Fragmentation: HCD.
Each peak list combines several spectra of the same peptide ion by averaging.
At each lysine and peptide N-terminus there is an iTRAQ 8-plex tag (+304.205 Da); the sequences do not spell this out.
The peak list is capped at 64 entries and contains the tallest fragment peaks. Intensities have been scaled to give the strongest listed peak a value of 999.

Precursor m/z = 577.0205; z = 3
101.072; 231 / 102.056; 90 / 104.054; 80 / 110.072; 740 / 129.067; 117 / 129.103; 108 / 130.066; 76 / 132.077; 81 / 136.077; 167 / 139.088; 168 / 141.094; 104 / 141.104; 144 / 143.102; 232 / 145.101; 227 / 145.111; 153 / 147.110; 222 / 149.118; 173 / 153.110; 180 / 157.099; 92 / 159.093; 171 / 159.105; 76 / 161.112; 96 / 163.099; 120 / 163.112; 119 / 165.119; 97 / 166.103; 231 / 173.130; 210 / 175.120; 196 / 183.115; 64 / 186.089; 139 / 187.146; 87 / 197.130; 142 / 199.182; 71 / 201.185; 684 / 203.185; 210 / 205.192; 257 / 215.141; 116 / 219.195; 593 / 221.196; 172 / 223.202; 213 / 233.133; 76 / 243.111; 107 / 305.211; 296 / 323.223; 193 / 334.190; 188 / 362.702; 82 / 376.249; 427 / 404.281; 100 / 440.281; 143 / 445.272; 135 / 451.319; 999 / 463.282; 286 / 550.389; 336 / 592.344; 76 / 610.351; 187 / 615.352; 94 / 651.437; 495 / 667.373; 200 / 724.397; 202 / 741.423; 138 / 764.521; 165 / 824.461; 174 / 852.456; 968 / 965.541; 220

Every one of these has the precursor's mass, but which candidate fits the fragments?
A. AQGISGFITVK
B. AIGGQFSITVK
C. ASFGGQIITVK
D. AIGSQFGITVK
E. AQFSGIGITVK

Answer: C
Totals of matched b and y ions: 6 for A, 7 for B, 11 for C, 7 for D and 6 for E.

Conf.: 0.99
Ions assigned:
101.072 → imm Q
243.111 → int(GGQ)
305.211 → intact tag
376.249 → b1+
445.272 → b2-H2O+
451.319 → y1+
463.282 → b2+
550.389 → y2+
592.344 → b3-H2O+
610.351 → b3+
651.437 → y3+
667.373 → b4+
724.397 → b5+
764.521 → y4+
824.461 → a6+
852.456 → b6+
965.541 → b7+